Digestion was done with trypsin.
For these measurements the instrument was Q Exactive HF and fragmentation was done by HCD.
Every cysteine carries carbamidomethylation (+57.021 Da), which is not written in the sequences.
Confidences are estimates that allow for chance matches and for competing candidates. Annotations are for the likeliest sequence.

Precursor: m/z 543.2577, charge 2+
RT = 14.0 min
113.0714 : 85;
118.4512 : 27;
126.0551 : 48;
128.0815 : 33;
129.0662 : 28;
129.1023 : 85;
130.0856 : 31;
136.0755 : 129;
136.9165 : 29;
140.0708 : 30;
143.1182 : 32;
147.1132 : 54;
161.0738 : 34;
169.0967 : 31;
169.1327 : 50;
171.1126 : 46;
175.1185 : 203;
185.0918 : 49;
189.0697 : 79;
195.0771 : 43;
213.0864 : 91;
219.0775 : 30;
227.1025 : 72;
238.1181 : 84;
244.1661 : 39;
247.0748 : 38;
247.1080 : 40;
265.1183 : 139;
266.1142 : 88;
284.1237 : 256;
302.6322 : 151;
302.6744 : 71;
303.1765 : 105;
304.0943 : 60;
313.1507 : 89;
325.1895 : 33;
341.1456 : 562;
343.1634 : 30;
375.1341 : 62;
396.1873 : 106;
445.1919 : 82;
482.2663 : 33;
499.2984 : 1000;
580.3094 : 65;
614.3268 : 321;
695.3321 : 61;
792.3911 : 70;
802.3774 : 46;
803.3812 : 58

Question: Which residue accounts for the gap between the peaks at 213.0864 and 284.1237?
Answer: A gap of 71.0373 fits alanine (A), residue mass 71.0371.

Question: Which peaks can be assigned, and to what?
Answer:
- 175.1185: y1+
- 303.1765: y2+
- 499.2984: y4+
- 614.3268: y5+
- 213.0864: b2+
- 284.1237: b3+
- 341.1456: b4+
- 482.2663: y4-NH3+
- 195.0771: b2-H2O+
- 266.1142: b3-H2O+
- 185.0918: a2+
- 313.1507: a4+
- 129.0662: int AG
- 161.0738: int GM-CO
- 189.0697: int GM
- 219.0775: int MD-CO
- 247.0748: int MD
- 304.0943: int GMD
- 375.1341: int AGMD

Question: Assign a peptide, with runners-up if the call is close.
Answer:
  (-17.03)-QTAGMDPVQR (prob. 99%)

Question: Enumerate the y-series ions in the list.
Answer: y1, y2, y4 and y5.

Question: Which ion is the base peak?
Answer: The m/z 499.2984 peak is y4+, meaning the last 4 residues (PVQR), charge 1+.

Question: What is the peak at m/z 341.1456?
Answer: The m/z 341.1456 peak is b4+, meaning the first 4 residues (QTAG), charge 1+.